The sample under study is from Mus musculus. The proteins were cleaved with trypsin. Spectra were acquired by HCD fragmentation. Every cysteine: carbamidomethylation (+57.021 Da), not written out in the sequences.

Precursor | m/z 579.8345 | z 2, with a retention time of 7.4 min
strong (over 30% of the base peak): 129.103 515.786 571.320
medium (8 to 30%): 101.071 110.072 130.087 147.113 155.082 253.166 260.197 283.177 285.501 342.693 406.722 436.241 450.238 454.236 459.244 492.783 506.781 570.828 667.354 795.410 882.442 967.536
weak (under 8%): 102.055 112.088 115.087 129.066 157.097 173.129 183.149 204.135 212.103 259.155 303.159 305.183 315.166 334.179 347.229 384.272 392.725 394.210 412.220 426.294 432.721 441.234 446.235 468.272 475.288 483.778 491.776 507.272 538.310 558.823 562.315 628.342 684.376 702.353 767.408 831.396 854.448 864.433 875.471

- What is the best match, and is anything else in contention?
  LRREEQSLK (0.99)

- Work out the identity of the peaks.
  147.113 = y1 +K | 260.197 = y2 +L | 347.229 = y3 +S | 475.288 = y4 +Q | 426.294 = b3 +LRR | 684.376 = b5 +EE | 342.693 = b5++ | 406.722 = b6++ +Q | 450.238 = b7++ +S | 506.781 = b8++ +L | 129.103 = y1-H2O | 130.087 = y1-NH3 | 253.166 = b2-NH3 | 538.310 = b4-NH3 | 667.354 = b5-NH3 | 334.179 = b5-NH3++ | 795.410 = b6-NH3 | 882.442 = b7-NH3 | 441.234 = b7-H2O++ | 570.828 = precursor-H2O++ | 571.320 = precursor-NH3++ | 101.071 = Imm-Q | 102.055 = Imm-E | 112.088 = Imm-R-NH3

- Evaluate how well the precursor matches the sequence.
  With a calculated m/z of 579.8331, the error comes to +2.4 ppm.

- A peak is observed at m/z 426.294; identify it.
  The peak at m/z 426.294 belongs to b3, i.e. the first 3 residues (LRR), charge 1+.